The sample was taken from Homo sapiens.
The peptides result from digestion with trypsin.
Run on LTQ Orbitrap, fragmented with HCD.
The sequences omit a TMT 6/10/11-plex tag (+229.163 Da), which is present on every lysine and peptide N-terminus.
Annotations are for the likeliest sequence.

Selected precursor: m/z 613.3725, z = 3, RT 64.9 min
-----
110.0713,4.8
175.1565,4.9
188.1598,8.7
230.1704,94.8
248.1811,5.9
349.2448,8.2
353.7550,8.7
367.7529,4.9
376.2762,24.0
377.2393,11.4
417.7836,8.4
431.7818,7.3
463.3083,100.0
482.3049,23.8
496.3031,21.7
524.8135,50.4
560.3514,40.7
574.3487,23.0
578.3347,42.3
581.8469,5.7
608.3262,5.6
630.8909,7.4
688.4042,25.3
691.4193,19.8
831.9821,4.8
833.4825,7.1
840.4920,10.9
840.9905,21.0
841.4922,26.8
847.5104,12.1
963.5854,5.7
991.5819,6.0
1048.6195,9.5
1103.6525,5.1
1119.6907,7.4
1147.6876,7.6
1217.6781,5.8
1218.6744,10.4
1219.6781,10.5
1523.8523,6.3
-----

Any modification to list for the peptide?
Yes (deamidation on N8).

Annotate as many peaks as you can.
376.28 (y1+); 463.31 (y2+); 578.33 (y3+); 691.42 (y4+); 847.51 (y6+); 377.24 (b1+); 367.75 (b2++); 431.78 (b3++); 496.30 (b4++); 1048.62 (b5+); 524.81 (b5++); 1147.69 (b6+); 574.35 (b6++); 630.89 (b7++); 688.40 (b8++); 349.24 (a1+); 1119.69 (a6+); 230.17 (intact tag)

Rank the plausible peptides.
1) FKQEGVLN[+0.9840]SK	firm, 99%

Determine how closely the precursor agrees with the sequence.
Compared with the calculated m/z (613.3712), the error amounts to +2.1 ppm.

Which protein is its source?
Thimet oligopeptidase (THOP1, P52888), residues 627 to 636.

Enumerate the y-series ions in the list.
y1, y2, y3, y4 and y6.

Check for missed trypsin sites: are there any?
Missed after K2; count 1.